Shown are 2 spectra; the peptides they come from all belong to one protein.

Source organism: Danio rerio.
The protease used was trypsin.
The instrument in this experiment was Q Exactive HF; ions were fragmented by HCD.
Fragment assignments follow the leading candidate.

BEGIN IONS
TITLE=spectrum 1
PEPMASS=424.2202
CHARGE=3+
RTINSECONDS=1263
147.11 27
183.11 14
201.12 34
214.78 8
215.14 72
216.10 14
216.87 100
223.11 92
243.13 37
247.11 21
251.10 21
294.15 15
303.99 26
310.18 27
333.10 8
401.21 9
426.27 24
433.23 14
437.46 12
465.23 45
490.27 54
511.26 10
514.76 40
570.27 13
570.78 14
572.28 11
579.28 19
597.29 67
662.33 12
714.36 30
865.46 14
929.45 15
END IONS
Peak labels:
y1+: 147.11
y2+: 294.15
y4+: 490.27
y6+: 714.36
y8+: 929.45
y8++: 465.23
y9++: 514.76
y10++: 579.28
b2+: 243.13
y4-CH4SO+: 426.27
y8-CH4SO+: 865.46
y8-CH4SO++: 433.23
y10-H2O++: 570.27
a2+: 215.14
Peptide call: IEVSQSHPVM[Oxidation]K (99%)

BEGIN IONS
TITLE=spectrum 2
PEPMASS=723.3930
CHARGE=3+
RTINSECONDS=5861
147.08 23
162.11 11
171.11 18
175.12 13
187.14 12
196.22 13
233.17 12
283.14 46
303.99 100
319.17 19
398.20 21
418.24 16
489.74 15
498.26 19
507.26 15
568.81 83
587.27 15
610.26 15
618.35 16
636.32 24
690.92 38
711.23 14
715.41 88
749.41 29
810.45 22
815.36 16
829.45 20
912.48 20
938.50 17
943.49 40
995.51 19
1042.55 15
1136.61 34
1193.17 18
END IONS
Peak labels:
y1+: 175.12
y3+: 319.17
y4+: 418.24
y6+: 618.35
y7+: 715.41
y8+: 829.45
y9+: 943.49
y10+: 1042.55
b5+: 636.32
b6+: 749.41
b7+: 912.48
b8++: 507.26
b8-H2O+: 995.51
b8-H2O++: 498.26
Peptide call: AHWQLLYTLVNNPSLVGSR (99%)

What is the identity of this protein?
Receptor for retinol uptake stra6 (stra6, F1RAX4).

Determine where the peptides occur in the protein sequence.
IEVSQSHPVMK (551-561), AHWQLLYTLVNNPSLVGSR (608-626).

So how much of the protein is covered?
The peptides cover 30 of the 670 residues, i.e. 4%.